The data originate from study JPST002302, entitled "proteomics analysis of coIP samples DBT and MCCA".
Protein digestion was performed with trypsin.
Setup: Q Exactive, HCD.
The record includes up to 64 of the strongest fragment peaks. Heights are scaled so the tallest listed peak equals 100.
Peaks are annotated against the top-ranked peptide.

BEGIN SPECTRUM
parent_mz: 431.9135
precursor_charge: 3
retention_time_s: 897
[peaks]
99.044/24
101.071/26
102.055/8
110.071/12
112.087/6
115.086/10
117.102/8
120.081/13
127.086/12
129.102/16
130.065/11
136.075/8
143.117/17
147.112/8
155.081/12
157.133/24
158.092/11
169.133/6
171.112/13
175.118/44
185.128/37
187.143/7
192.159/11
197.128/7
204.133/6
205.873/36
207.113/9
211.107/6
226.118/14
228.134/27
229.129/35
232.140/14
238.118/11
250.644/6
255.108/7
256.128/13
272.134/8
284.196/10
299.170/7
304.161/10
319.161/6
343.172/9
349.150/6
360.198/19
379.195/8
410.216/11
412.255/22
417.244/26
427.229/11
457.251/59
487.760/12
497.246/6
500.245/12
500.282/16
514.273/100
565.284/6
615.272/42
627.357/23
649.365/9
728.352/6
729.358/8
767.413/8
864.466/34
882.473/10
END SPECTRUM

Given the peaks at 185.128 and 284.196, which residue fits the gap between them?
With a residue mass of 99.068, valine (V) matches the gap of 99.068.

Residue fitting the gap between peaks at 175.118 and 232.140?
Difference 57.022, in line with glycine (G) (residue mass 57.021).

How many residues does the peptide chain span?
13 amino acid residues.

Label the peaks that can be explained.
ion	m/z
imm Q	101.071
imm R-NH3	112.087
internal-PG-CO	127.086
internal-AV-CO	143.117
internal-PG	155.081
a2	157.133
y1-NH3	158.092
internal-AV	171.112
y1	175.118
b2	185.128
internal-QP	226.118
internal-VQ	228.134
y4++	229.129
y2	232.140
internal-PGT-H2O	238.118
internal-PGT	256.128
b3	284.196
internal-AVQ	299.170
y3-NH3	343.172
y3	360.198
b4	412.255
y4	457.251
y5-NH3	497.246
y5	514.273
y6	627.357
b7-H2O	649.365
y8-H2O	767.413
y9-H2O	864.466
y9	882.473

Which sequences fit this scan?
IAVQPGTLGPQGR
Match confidence: 0.99

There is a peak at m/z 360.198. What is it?
m/z: 360.198 | Ion: y3 | Description: the last 3 residues (QGR), charge 1+

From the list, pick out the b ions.
b2, b3 and b4.

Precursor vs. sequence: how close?
Calculated m/z: 431.9140; error: -1.1 ppm.